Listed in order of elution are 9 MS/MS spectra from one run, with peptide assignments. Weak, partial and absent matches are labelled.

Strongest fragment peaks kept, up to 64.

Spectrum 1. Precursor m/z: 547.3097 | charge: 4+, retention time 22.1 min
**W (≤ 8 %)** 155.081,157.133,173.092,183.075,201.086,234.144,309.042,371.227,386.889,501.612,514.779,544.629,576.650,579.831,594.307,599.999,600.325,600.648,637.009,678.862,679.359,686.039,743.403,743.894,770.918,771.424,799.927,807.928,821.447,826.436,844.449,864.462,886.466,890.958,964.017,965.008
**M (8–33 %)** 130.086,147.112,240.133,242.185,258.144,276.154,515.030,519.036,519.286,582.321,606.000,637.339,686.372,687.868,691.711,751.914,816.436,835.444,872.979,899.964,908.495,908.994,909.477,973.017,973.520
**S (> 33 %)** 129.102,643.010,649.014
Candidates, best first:
1. LKEALEKSEARRKELEEK	99%
Labelled peaks: 147.112: y1, 276.154: y2, 579.831: y9(2+), 386.889: y9(3+), 687.868: y11(2+), 751.914: y12(2+), 501.612: y12(3+), 816.436: y13(2+), 544.629: y13(3+), 872.979: y14(2+), 582.321: y14(3+), 908.495: y15(2+), 606.000: y15(3+), 973.017: y16(2+), 649.014: y16(3+), 691.711: y17(3+), 519.036: y17(4+), 242.185: b2, 371.227: b3, 514.779: b9(2+), 129.102: y1-H2O, 130.086: y1-NH3, 258.144: y2-H2O, 678.862: y11-H2O(2+), 679.359: y11-NH3(2+), 743.403: y12-NH3(2+), 807.928: y13-NH3(2+), 864.462: y14-NH3(2+), 964.017: y16-H2O(2+), 173.092: int EA-CO, 183.075: int EA-H2O, 201.086: int EA, 519.286: y17(4+)+i, 908.994: y15(2+)+i, 973.520: y16(2+)+i

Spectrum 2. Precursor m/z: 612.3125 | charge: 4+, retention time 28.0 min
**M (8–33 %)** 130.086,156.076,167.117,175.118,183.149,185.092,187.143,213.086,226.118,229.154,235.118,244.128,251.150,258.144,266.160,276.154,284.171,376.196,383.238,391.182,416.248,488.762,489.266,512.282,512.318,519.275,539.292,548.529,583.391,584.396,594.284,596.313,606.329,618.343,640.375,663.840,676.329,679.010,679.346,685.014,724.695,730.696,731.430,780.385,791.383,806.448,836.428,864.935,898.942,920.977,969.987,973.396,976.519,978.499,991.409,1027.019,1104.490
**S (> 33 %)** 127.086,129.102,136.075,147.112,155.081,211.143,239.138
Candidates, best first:
1. [Acetyl]-TLHPDLGTDKDKEQWKEVHK	99%
Labelled peaks: 147.112: y1, 284.171: y2, 383.238: y3, 512.282: y4, 640.375: y5, 276.154: y6(3+), 606.329: y9(2+), 663.840: y10(2+), 920.977: y15(2+), 978.499: y16(2+), 1027.019: y17(2+), 685.014: y17(3+), 730.696: y18(3+), 129.102: y1-H2O, 130.086: y1-NH3, 266.160: y2-H2O, 239.138: b2-H2O, 376.196: b3-H2O, 229.154: a2

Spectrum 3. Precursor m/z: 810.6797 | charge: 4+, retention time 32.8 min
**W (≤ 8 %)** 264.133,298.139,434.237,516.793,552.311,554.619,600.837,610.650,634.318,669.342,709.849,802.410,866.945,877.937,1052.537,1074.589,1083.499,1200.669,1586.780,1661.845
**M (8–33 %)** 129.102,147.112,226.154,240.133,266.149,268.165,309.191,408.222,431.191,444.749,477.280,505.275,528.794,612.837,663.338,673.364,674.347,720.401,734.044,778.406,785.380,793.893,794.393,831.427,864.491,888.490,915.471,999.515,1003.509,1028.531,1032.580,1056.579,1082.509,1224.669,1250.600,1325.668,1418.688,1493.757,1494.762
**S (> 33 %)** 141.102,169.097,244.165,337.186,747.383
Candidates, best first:
1. [Acetyl]-KEAAKPAPAPAPAPAPAPAPAPEAPKEPAFDPK	80%
2. KEAAK[Acetyl]PAPAPAPAPAPAPAPAPEAPKEPAFDPK	5%
3. K[Acetyl]EAAKPAPAPAPAPAPAPAPAPEAPKEPAFDPK	5%
Same sequence; the site is what is uncertain.
Labelled peaks (top candidate): 147.112: y1, 244.165: y2, 674.347: y6, 1028.531: y9, 1325.668: y12, 663.338: y12(2+), 1493.757: y14, 747.383: y14(2+), 1661.845: y16, 831.427: y16(2+), 554.619: y16(3+), 866.945: y17(2+), 915.471: y18(2+), 610.650: y18(3+), 999.515: y20(2+), 1074.589: b11, 129.102: y1-H2O, 226.154: y2-H2O, 785.380: y7-H2O, 552.311: b5-H2O, 720.401: b7-H2O, 444.749: b9-H2O(2+), 1056.579: b11-H2O, 528.794: b11-H2O(2+), 1224.669: b13-H2O, 612.837: b13-H2O(2+), 141.102: int PA-CO, 169.097: int PA, 240.133: int APA, 266.149: int PAP, 298.139: int APE, 337.186: int PAPA, 431.191: int PAFD, 434.237: int PAPAP, 505.275: int PAPAPA, 1494.762: y14+i

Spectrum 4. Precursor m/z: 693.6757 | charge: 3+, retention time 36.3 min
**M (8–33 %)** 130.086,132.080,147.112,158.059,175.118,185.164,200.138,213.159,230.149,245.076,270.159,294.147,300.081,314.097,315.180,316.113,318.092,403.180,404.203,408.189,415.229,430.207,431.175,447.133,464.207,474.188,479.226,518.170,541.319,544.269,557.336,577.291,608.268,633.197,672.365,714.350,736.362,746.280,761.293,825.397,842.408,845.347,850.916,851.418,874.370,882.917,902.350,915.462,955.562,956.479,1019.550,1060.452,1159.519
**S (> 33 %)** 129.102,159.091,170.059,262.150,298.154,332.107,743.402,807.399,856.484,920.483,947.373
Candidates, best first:
1. WKDSDEADLVLAKEANM[Oxidation]K	99%
Labelled peaks: 147.112: y1, 294.147: y2, 408.189: y3, 479.226: y4, 608.268: y5, 736.362: y6, 807.399: y7, 404.203: y7(2+), 920.483: y8, 1019.550: y9, 825.397: y15(2+), 882.917: y16(2+), 315.180: b2, 430.207: b3, 947.373: b8, 474.188: b8(2+), 1060.452: b9, 1159.519: b10, 129.102: y1-H2O, 130.086: y1-NH3, 230.149: y2-CH4SO, 415.229: y4-CH4SO, 544.269: y5-CH4SO, 672.365: y6-CH4SO, 743.402: y7-CH4SO, 856.484: y8-CH4SO, 850.916: y16-CH4SO(2+), 298.154: b2-NH3, 300.081: int DSD-H2O, 314.097: int SDE-H2O, 316.113: int DEA, 318.092: int DSD, 332.107: int SDE, 447.133: int DSDE, 159.091: immonium W, 851.418: y16-CH4SO(2+)+i

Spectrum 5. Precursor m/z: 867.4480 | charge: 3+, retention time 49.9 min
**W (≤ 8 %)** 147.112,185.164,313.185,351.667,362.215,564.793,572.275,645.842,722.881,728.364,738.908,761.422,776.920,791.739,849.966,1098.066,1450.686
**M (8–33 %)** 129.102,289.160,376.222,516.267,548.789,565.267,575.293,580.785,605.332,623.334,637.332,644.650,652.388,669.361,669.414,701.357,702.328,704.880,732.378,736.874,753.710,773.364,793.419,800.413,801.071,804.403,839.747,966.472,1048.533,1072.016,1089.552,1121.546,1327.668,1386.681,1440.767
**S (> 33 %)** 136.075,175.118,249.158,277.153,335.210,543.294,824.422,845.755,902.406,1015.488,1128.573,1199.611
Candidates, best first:
1. KRM[Oxidation]EKDLNELQALIEAHFENR	99%
Labelled peaks: 175.118: y1, 289.160: y2, 565.267: y4, 702.328: y5, 351.667: y5(2+), 773.364: y6, 902.406: y7, 1015.488: y8, 1128.573: y9, 564.793: y9(2+), 1199.611: y10, 1327.668: y11, 1440.767: y12, 804.403: b6, 516.267: b8(2+), 580.785: b9(2+), 637.332: b10(2+), 701.357: b11(2+), 736.874: b12(2+), 793.419: b13(2+), 849.966: b14(2+), 572.275: b9-NH3(2+), 728.364: b12-NH3(2+), 313.185: int LQA

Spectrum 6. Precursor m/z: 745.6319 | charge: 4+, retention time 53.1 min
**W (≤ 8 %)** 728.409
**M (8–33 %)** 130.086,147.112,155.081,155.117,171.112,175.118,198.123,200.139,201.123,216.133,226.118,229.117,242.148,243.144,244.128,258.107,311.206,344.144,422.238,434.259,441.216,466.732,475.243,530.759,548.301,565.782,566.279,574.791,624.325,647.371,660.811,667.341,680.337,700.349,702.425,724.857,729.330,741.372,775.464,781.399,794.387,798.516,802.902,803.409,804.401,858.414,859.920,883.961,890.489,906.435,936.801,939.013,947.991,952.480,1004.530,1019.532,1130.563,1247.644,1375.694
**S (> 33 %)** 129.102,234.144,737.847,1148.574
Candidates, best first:
1. [Carbamyl]-KALQEAHQQALDDLQVEEDKVNSLSK	99%
Labelled peaks: 147.112: y1, 234.144: y2, 434.259: y4, 548.301: y5, 647.371: y6, 775.464: y7, 890.489: y8, 1019.532: y9, 1247.644: y11, 624.325: y11(2+), 1375.694: y12, 859.920: y15(2+), 936.801: y25(3+), 243.144: b2, 475.243: b8(2+), 1148.574: b10, 574.791: b10(2+), 802.902: b14(2+), 129.102: y1-H2O, 130.086: y1-NH3, 216.133: y2-H2O, 226.118: b2-NH3, 667.341: b6-NH3, 803.409: b7-H2O, 804.401: b7-NH3, 466.732: b8-NH3(2+), 530.759: b9-NH3(2+), 1130.563: b10-H2O, 565.782: b10-H2O(2+), 566.279: b10-NH3(2+), 680.337: b12-NH3(2+), 737.847: b13-NH3(2+), 794.387: b14-NH3(2+), 858.414: b15-NH3(2+), 741.372: parent-NH3(4+), 201.123: int SL, 229.117: int LD, 242.148: int LQ, 244.128: int DK, 258.107: int QE, 344.144: int LDD

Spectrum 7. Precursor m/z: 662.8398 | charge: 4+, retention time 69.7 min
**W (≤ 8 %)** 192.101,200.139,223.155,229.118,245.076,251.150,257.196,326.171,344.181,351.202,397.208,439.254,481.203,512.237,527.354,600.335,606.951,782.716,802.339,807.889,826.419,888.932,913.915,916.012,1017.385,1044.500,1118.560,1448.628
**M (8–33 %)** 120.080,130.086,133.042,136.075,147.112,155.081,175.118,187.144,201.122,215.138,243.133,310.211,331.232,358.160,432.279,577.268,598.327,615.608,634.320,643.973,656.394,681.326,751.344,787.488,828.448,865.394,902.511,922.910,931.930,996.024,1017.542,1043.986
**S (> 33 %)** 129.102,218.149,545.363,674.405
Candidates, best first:
1. [Carbamyl]-KLEDEC[Carbamidomethyl]SELKKDIDDLELTLAK	99%
Labelled peaks: 147.112: y1, 218.149: y2, 331.232: y3, 432.279: y4, 545.363: y5, 674.405: y6, 787.488: y7, 902.511: y8, 1017.542: y9, 996.024: y17(2+), 826.419: y21(3+), 129.102: y1-H2O, 130.086: y1-NH3, 200.139: y2-H2O, 201.122: y2-NH3, 527.354: y5-H2O, 656.394: y6-H2O, 397.208: b3-NH3, 512.237: b4-NH3, 1017.385: b8-NH3, 751.344: b12-NH3(2+), 807.889: b13-NH3(2+), 865.394: b14-NH3(2+), 922.910: b15-NH3(2+), 257.196: a2, 187.144: int LT-CO, 215.138: int LT, 229.118: int DI, 243.133: int LE, 245.076: int ED, 326.171: int ELT-H2O, 344.181: int ELT, 358.160: int LED, 133.042: immonium C(cam)

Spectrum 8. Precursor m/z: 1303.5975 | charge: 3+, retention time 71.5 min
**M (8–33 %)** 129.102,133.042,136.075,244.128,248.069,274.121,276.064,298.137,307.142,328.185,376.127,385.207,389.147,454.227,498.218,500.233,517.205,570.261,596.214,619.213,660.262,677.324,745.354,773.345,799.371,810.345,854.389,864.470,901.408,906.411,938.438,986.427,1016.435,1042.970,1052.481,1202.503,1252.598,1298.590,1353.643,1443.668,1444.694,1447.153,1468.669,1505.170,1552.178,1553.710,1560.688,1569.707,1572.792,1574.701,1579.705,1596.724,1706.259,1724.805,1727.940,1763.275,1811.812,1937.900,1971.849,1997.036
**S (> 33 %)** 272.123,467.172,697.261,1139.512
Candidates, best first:
1. GDVLDC[Carbamidomethyl]LQDGEKIMSYIC[Carbamidomethyl]SQQDTLSNKITEC[Carbamidomethyl]C[Carbamidomethyl]K	99%
Labelled peaks: 307.142: y2, 467.172: y3, 596.214: y4, 697.261: y5, 810.345: y6, 938.438: y7, 1052.481: y8, 1139.512: y9, 570.261: y9(2+), 1252.598: y10, 1353.643: y11, 677.324: y11(2+), 1468.669: y12, 1596.724: y13, 1811.812: y15, 906.411: y15(2+), 1971.849: y16, 986.427: y16(2+), 1042.970: y17(2+), 1447.153: y24(2+), 272.123: b3, 385.207: b4, 500.233: b5, 660.262: b6, 773.345: b7, 901.408: b8, 1016.435: b9, 1202.503: b11, 1443.668: b13, 1574.701: b14, 1937.900: b17, 129.102: y1-H2O, 1579.705: y13-NH3, 854.389: y14-NH3(2+), 244.128: a3, 745.354: a7, 248.069: int C[Carbamidomethyl]S, 274.121: int C[Carbamidomethyl]L, 276.064: int DC[Carbamidomethyl], 328.185: int DVL, 376.127: int C[Carbamidomethyl]SQ, 389.147: int LDC[Carbamidomethyl], 517.205: int DC[Carbamidomethyl]LQ, 133.042: immonium C(cam), 136.075: immonium Y

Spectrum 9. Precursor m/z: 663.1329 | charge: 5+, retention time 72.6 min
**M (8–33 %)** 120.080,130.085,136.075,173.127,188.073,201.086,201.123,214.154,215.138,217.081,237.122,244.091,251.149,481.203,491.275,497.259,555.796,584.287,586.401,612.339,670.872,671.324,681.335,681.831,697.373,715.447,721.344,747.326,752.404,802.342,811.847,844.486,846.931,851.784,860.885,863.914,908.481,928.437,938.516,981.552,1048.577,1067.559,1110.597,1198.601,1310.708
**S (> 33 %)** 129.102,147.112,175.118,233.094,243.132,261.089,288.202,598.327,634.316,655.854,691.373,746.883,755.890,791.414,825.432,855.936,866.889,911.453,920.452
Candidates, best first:
1. Q[Deamidated]LEAEKMELQSALEEAEASLEHEEGKILR	80%
2. QLEAEKMELQ[Deamidated]SALEEAEASLEHEEGKILR	10%
3. QLEAEKMELQSALEEAEASLEHEEGKILR picked at isotope +1	5%
Labelled peaks (top candidate): 175.118: y1, 288.202: y2, 586.401: y5, 715.447: y6, 844.486: y7, 981.552: y8, 491.275: y8(2+), 1110.597: y9, 555.796: y9(2+), 612.339: y10(2+), 1310.708: y11, 655.854: y11(2+), 691.373: y12(2+), 755.890: y13(2+), 791.414: y14(2+), 855.936: y15(2+), 920.452: y16(2+), 243.132: b2, 746.883: y13-H2O(2+), 846.931: y15-H2O(2+), 911.453: y16-H2O(2+), 671.324: b12-H2O(2+), 215.138: a2, 173.127: int SL-CO, 201.086: int EA, 201.123: int SL, 233.094: int ME-CO, 261.089: int ME

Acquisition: In terms of species, the sample is from Homo sapiens. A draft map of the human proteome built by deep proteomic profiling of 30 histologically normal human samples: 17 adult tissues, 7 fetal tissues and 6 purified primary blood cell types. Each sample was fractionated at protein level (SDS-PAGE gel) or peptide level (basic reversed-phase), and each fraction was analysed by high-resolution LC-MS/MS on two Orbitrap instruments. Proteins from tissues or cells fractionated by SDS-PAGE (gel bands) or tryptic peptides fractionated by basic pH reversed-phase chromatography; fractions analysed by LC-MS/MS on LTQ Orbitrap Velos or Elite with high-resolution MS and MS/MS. Sample conditions: clinical group: histologically normal; time: fetal; material: heart; extract: basic reversed-phase peptide fractionation; method: basic reversed-phase fractionation, LTQ Orbitrap Elite; fraction: 28. Digest: trypsin. The method of fragmentation was HCD.